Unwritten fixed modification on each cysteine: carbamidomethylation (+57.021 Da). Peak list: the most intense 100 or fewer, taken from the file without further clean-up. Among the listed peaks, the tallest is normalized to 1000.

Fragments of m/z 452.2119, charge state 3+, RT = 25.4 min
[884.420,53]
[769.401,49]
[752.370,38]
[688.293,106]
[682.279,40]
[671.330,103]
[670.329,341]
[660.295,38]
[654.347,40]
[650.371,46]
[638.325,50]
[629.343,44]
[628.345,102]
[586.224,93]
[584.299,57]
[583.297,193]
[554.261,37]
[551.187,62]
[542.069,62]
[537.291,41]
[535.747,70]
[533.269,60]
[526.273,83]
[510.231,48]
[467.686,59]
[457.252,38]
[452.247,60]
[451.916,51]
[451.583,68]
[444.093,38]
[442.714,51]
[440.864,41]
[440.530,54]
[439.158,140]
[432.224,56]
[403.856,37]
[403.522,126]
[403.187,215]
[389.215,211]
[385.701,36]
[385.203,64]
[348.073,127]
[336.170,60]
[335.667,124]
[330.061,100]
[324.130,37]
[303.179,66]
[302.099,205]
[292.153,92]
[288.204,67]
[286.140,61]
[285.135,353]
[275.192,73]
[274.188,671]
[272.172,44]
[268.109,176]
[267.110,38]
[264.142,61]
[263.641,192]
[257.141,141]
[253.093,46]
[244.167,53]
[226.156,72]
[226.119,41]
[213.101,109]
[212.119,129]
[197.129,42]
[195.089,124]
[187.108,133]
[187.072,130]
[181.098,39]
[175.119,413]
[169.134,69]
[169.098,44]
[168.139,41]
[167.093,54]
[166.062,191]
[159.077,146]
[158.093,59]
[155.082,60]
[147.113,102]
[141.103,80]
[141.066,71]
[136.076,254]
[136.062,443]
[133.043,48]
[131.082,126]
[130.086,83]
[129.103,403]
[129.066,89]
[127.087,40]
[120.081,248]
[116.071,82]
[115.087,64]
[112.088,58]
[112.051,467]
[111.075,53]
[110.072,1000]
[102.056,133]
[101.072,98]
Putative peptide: FHGEDVSGHDVR
Probability correct: 99%
Modified residues: none
Chemical formula: C57H83N19O20
Calculated monoisotopic mass: 1353.6062 Da
Error: +5.7 ppm
Explained intensity: 56%
Bonds covered: 10 of 11
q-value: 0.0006
Peptide ends: one end was not made by the enzyme
What each peak is: 110.072 imm. H; 274.188 y2; 175.119 y1; 285.135 b2; 670.329 y6; 120.081 imm. F; 403.187 y11+++; 389.215 y3; 302.099 int. GED; 583.297 y5; 263.641 y4++; 159.077 int. GE-CO; 257.141 a2; 439.158 int. HGED; 102.056 imm. E; 187.108 int. VS; 187.072 int. GE; 403.522 y11+++ isotope; 195.089 int. HG; 335.667 y6++; 671.330 y6 isotope; 586.224 b5; 292.153 y5++; 526.273 y4; 275.192 y2 isotope; 535.747 y10++; 385.203 y7++; 264.142 y4++ isotope; 286.140 b2 isotope; 336.170 y6++ isotope; 158.093 y1-NH3; 112.088 imm. R-NH3; 584.299 y5 isotope; 167.093 int. HG-CO; 884.420 y8; 111.075 imm. H isotope; 442.714 y8++; 769.401 y7; 253.093 int. HD; 169.098 int. VS-H2O; 752.370 y7-NH3; 324.130 int. HGE; 403.856 y11+++ 2nd isotope; 385.701 y7++ isotope

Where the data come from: Protease used: trypsin. Precursors were fragmented using HCD; instrument: Q Exactive.